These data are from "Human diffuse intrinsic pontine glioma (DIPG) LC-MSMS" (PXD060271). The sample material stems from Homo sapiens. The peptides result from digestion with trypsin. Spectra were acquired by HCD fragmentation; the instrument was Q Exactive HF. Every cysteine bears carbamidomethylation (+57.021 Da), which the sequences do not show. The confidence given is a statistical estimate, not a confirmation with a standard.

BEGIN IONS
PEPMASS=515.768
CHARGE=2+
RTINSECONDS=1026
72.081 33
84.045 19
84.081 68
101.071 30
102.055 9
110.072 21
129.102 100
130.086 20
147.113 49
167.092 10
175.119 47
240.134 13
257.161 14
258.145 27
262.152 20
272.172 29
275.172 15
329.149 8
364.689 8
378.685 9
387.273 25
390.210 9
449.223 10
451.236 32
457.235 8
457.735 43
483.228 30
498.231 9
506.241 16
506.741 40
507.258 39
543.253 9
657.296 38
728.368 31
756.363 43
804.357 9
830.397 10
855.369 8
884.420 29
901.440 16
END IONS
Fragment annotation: 147.113 y1 +K, 275.172 y2 +Q, 543.253 b4, 657.296 b5 +N, 329.149 b5^2, 756.363 b6 +V, 378.685 b6^2, 884.420 b7 +Q, 129.102 y1-H2O, 130.086 y1-NH3, 257.161 y2-H2O, 258.145 y2-NH3, 102.055 a1, 728.368 a6, 507.258 parent-NH3^2, 72.081 imm(V), 84.045 imm(E-H2O), 84.081 imm(K-NH3), 101.071 imm(Q)
Peptide call: ERQENVQK 99%
Chemical formula: C41H71N15O16; Calculated mass: 1029.5203 Da; Explained intensity: 59%; Bond coverage: 4 of 7; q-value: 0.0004; Protein match: Guanine nucleotide exchange factor C9orf72 (C9orf72, Q96LT7); Position in protein: 149-156; Taxon: Homo sapiens